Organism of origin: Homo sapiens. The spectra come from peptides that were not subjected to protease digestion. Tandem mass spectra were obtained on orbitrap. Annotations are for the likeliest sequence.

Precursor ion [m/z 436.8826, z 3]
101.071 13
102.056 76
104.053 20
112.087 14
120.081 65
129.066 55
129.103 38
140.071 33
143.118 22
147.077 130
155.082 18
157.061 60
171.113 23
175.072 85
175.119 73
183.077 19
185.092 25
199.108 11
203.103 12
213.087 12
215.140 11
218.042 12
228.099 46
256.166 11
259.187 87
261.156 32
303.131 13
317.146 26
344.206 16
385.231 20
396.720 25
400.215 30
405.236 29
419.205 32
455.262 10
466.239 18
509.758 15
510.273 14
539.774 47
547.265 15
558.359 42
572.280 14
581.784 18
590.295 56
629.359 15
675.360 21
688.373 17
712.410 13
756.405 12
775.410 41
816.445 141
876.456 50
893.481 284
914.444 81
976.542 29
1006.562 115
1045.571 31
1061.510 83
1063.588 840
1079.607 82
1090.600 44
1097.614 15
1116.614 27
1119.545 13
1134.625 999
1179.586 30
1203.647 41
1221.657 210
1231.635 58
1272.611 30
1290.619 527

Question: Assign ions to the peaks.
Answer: 175.119: y1 | 558.359: y4 | 344.206: y5^2 | 816.445: y6 | 466.239: y7^2 | 539.774: y8^2 | 1179.586: y9 | 590.295: y9^2 | 385.231: y3-NH3 | 400.215: y6-NH3^2 | 914.444: y7-NH3 | 1061.510: y8-NH3 | 581.784: y9-NH3^2 | 213.087: b2-H2O | 102.056: a1 | 203.103: a2 | 112.087: immonium R-NH3 | 120.081: immonium F

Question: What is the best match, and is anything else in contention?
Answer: ETFDEERRAR (99%)

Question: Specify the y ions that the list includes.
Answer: y1, y4, y5, y6, y7, y8 and y9.